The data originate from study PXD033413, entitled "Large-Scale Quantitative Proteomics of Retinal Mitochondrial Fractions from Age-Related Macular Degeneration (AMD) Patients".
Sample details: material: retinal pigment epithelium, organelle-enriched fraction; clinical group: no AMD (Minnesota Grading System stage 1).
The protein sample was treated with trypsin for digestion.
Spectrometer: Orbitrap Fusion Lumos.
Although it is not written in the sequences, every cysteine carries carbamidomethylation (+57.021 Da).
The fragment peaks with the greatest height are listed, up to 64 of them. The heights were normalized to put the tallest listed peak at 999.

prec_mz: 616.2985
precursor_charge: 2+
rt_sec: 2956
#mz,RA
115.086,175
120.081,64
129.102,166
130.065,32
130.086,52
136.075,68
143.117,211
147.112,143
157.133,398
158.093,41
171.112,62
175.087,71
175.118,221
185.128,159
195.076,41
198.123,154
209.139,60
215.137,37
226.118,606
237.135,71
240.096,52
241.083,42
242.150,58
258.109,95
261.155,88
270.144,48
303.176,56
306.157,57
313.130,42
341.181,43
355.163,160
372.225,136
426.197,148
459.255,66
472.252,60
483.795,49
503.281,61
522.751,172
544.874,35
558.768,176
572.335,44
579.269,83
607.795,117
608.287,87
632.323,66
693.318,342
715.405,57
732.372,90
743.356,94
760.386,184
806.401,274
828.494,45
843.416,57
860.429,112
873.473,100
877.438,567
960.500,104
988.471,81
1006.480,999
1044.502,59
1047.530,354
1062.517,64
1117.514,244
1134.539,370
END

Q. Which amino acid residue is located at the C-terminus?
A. The residue is arginine (R).

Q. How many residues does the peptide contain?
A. 10 residues.

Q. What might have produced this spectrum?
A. PQEAINCLMR 0.99

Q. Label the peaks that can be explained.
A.
157.133 → int AI-CO
158.093 → y1-NH3
175.118 → y1
185.128 → int AI
198.123 → a2
226.118 → b2
240.096 → int QE-H2O
258.109 → int QE
306.157 → y2
355.163 → b3
426.197 → b4
558.768 → y9-H2O^2
579.269 → y4
607.795 → parent-NH3^2
693.318 → y5
806.401 → y6
877.438 → y7
988.471 → y8-H2O
1006.480 → y8
1117.514 → y9-NH3
1134.539 → y9

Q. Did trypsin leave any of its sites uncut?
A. No site was missed.